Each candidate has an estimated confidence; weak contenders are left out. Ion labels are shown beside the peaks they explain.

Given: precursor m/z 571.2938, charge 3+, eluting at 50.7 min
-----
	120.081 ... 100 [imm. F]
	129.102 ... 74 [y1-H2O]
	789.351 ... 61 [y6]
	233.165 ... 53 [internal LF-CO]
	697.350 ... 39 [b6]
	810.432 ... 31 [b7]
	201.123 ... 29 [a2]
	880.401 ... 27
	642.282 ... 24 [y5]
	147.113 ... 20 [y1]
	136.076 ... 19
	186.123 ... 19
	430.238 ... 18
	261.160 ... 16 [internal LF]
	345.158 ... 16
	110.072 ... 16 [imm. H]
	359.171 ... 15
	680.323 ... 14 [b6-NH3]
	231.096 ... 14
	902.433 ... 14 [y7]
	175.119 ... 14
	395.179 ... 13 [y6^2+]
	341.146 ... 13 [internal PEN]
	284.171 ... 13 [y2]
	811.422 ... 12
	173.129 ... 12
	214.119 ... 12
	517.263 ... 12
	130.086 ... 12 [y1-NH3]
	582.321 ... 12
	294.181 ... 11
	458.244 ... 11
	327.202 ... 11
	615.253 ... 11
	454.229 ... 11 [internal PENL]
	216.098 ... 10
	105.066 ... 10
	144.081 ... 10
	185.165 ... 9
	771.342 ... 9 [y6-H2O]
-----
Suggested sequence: DLKPENLLFDENHK (confidence 90%)
Modifications: none; Error: +1.1 ppm; Bond coverage: 6 of 13; Source protein: Maternal embryonic leucine zipper kinase (Melk, Q61846); Residues: 132-145; Taxon: Mus musculus; Residues the ladder does not order: D1-N6, D10-N12

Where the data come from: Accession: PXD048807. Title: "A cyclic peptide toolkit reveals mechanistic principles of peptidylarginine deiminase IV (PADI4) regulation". In terms of species, the sample is from Mus musculus. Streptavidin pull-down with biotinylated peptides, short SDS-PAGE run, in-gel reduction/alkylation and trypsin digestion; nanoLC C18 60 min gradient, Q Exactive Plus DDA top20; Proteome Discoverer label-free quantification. The protease used was trypsin. Fragmentation: HCD.